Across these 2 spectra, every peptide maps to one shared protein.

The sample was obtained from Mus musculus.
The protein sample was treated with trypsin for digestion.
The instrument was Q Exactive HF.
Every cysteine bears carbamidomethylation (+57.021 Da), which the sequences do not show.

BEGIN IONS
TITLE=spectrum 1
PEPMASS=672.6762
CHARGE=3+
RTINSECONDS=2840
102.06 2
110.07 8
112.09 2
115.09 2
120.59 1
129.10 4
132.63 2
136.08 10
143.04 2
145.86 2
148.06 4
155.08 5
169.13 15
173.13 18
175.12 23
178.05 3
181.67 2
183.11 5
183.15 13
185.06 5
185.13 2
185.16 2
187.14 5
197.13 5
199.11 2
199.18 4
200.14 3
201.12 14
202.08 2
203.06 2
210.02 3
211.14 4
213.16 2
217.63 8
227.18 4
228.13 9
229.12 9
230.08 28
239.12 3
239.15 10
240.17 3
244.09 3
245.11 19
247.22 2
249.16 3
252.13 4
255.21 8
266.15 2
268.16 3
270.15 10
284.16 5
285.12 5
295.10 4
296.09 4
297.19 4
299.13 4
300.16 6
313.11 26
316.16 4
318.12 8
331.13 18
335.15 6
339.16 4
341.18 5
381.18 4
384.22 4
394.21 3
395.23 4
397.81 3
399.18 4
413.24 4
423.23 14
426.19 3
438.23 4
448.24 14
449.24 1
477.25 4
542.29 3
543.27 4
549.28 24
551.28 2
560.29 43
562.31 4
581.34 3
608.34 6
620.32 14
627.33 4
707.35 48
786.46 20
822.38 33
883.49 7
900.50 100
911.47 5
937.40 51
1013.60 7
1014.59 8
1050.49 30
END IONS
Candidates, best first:
1) VTSAPVSGPGILDDSATICR, 0.99
Fragment matches: imm. R-NH3 at 112.09; a2 at 173.13; y1 at 175.12; b2-H2O at 183.11; b2 at 201.12; internal-PVS-H2O at 266.15; internal-APV at 268.16; b3-H2O at 270.15; internal-PVS at 284.16; internal-SGPG at 299.13; y2-NH3 at 318.12; y2 at 335.15; b4-H2O at 341.18; b5-H2O at 438.23; y3 at 448.24; y4 at 549.28; y5 at 620.32; y6 at 707.35; y7 at 822.38; y8 at 937.40; y9 at 1050.49

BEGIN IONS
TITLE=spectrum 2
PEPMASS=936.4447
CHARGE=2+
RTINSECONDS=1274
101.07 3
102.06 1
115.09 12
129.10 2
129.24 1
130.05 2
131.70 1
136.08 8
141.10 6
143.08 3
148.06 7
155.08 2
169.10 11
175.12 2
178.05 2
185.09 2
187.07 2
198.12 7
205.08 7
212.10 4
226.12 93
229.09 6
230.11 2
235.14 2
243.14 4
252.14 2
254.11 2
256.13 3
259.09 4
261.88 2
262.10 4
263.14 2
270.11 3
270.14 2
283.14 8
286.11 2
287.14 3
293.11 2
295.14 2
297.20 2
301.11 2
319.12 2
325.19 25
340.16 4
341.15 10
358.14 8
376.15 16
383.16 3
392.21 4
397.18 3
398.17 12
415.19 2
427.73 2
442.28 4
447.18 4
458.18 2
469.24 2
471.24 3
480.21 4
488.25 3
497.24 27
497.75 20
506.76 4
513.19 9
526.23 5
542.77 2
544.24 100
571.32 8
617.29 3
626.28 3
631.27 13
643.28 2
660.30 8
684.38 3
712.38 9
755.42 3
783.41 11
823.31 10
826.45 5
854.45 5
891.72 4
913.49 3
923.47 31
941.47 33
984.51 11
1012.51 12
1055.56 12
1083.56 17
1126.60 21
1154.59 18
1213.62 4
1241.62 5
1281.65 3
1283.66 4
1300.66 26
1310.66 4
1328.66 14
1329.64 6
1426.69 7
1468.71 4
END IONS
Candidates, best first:
1) RPAASSAAAASAAASSPAGGGGE, 0.99
Fragment matches: imm. E at 102.06; internal-AA-CO at 115.09; y1-H2O at 130.05; internal-PA-CO at 141.10; internal-AA at 143.08; y1 at 148.06; internal-PA at 169.10; internal-SP at 185.09; y2-H2O at 187.07; y2 at 205.08; internal-AAS-H2O at 212.10; internal-PAG at 226.12; internal-GGGG at 229.09; internal-AAS at 230.11; internal-SPA at 256.13; y3 at 262.10; internal-PAGG at 283.14; y4-H2O at 301.11; y4 at 319.12; internal-PAGGG at 340.16; y5-H2O at 358.14; y5 at 376.15; internal-PAGGGG at 397.18; y6 at 447.18; b11^2+ at 471.24; b12-H2O^2+ at 497.75; b12^2+ at 506.76; y7-H2O at 526.23; y7 at 544.24; y8 at 631.27; a8 at 684.38; b8 at 712.38; a9 at 755.42; b9 at 783.41; a10 at 826.45; b10 at 854.45; b11-H2O at 923.47; b11 at 941.47; b12 at 1012.51; a13 at 1055.56; b13 at 1083.56; a14 at 1126.60; b14 at 1154.59; a15 at 1213.62; b15 at 1241.62; a16 at 1300.66; b16-H2O at 1310.66; b16 at 1328.66

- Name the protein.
  Transcription intermediary factor 1-beta (Trim28, Q62318).

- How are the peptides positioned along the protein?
  RPAASSAAAASAAASSPAGGGGE (36-58), VTSAPVSGPGILDDSATICR (610-629).

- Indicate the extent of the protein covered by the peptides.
  Sequence coverage: 43/834 residues, 5%.